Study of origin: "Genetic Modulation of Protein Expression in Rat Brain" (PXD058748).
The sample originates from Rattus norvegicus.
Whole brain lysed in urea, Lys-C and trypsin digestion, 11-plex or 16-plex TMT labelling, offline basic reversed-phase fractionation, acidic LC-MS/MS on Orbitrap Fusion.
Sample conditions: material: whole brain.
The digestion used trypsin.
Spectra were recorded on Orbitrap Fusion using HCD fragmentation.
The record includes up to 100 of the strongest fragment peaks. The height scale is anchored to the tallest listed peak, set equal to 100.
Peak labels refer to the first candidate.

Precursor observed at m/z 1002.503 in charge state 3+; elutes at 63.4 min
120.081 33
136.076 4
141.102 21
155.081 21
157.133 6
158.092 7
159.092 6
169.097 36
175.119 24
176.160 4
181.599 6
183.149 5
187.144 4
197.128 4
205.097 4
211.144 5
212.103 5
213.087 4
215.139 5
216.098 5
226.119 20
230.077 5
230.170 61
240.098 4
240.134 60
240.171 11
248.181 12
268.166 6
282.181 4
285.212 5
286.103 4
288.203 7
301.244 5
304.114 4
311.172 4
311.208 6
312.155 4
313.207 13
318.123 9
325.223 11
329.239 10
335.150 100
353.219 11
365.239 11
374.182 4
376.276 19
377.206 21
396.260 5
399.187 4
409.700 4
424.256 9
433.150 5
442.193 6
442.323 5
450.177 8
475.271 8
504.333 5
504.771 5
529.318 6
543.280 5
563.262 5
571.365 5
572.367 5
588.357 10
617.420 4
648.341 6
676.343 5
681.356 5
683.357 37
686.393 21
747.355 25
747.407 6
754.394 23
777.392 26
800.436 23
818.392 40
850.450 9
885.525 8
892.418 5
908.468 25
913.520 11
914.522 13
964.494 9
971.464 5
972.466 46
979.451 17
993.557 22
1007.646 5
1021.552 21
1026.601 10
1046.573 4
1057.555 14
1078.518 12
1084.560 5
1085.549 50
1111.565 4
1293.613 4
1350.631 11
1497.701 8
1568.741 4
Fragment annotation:
120.081 → imm. F
158.092 → y1-17
175.119 → y1
226.119 → int APG
230.170 → whole tag
240.134 → int PAA
268.166 → int PGI
282.181 → int IPA
286.103 → int SDT-18
304.114 → int SDT
318.123 → y2-17
335.150 → y2
353.219 → int IPAA
377.206 → b1
424.256 → int PAALA
433.150 → y3-17
442.193 → int PGTDA
450.177 → y3
563.262 → y4
676.343 → y5
683.357 → b5-64
747.355 → b5
754.394 → b6-64
777.392 → y6
818.392 → b6
892.418 → y7
908.468 → b8-64
972.466 → b8
979.451 → y8
1021.552 → b9-64
1057.555 → a9
1078.518 → y9
1085.549 → b9
1293.613 → y11
1350.631 → y12
1497.701 → y13
1568.741 → y14
Best candidate: [TMT6plex]-M[Oxidation]PGTDAPGIPAALAFGSQVSDTLLDC[Carbamidomethyl]R
Conf.: confident
PTMs: a TMT 6/10/11-plex tag on the N-terminus, oxidation on M1 and carbamidomethylation on C26; Chemical formula: C126[13C]4H210N33[15N]O43S2; Backbone bonds with an ion: 18 of 26; Measured neutral mass: 3004.487 Da